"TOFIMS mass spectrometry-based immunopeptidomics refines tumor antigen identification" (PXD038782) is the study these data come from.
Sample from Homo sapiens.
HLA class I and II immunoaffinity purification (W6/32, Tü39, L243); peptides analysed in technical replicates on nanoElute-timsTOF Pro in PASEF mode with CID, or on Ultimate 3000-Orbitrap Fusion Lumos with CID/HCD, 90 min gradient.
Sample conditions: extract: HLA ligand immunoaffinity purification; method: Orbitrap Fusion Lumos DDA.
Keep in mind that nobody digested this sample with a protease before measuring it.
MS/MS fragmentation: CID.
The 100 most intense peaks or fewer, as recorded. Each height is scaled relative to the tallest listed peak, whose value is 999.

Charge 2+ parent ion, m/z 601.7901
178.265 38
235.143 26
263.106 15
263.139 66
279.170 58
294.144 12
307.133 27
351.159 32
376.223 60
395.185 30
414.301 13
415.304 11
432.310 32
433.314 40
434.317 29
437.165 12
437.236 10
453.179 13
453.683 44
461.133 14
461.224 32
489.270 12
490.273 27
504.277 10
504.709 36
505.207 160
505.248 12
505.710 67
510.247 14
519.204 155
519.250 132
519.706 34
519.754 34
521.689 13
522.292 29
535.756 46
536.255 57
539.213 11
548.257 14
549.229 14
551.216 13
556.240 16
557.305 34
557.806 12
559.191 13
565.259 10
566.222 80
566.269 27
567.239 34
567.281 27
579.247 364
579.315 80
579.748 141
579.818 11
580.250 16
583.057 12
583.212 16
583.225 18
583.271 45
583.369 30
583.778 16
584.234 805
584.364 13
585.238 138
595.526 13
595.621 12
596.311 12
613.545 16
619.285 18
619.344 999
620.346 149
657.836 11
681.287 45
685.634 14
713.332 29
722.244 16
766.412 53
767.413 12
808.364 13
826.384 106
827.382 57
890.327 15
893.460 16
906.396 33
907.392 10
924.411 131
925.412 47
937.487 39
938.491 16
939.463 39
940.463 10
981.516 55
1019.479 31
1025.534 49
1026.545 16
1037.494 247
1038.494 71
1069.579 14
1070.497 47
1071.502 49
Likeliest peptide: AYSDFPGSVLF (99%)
Error: +0.1 ppm
Matched intensity: 50%
Cleavages seen: 5 of 10
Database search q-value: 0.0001
Neutral mass: 1201.566 Da
Order not shown by the fragments: A1-D4, G7-V9
Marked peaks: [(279.170, "y2"), (294.144, "a3"), (437.165, "b4"), (504.277, "y5-H2O"), (522.292, "y5"), (556.240, "a5"), (566.222, "b5-H2O"), (584.234, "b5"), (585.238, "b5+i"), (619.344, "y6"), (620.346, "y6+i"), (681.287, "b6"), (766.412, "y7"), (767.413, "y7+i"), (906.396, "b9-H2O"), (907.392, "b9-H2O+i"), (924.411, "b9"), (925.412, "b9+i"), (1019.479, "b10-H2O"), (1037.494, "b10"), (1038.494, "b10+i")]